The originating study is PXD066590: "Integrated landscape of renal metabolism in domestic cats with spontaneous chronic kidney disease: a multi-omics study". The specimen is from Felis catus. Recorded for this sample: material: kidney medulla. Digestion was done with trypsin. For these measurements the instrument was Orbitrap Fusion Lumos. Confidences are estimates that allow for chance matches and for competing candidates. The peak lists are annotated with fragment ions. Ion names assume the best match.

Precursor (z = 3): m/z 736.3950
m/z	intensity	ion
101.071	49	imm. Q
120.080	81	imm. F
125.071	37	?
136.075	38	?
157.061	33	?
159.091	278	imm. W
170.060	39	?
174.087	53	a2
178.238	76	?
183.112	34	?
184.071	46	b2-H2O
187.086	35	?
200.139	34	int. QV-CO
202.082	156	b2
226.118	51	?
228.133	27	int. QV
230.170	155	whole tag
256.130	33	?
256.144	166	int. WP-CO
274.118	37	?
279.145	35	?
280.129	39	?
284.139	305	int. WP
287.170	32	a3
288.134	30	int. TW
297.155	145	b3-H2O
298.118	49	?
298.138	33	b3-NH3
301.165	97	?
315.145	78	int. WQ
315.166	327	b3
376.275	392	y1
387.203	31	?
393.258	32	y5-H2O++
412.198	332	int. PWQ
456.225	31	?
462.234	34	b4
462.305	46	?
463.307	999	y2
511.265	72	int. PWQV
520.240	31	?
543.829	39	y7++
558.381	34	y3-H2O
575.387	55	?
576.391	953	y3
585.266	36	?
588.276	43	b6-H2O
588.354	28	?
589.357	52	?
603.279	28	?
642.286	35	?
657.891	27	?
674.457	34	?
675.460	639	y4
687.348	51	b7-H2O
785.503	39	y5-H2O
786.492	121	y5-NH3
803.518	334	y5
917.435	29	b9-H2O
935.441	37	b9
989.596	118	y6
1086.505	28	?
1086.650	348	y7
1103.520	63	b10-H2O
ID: NSLFGSVETWPWQVLSK[TMT6plex] (high, 99%)
Modifications: a TMT 6/10/11-plex tag on K17; Formula: C101[13C]4H156N23[15N]O28; Calculated mass: 2206.1625 Da; Precursor error: +0.3 ppm; Source protein: Heme-binding protein 1 (HEBP1, A0ABI7ZAY5); Precursor neutral mass: 2206.163 Da; Order not shown by the fragments: N1-S2, G5-T9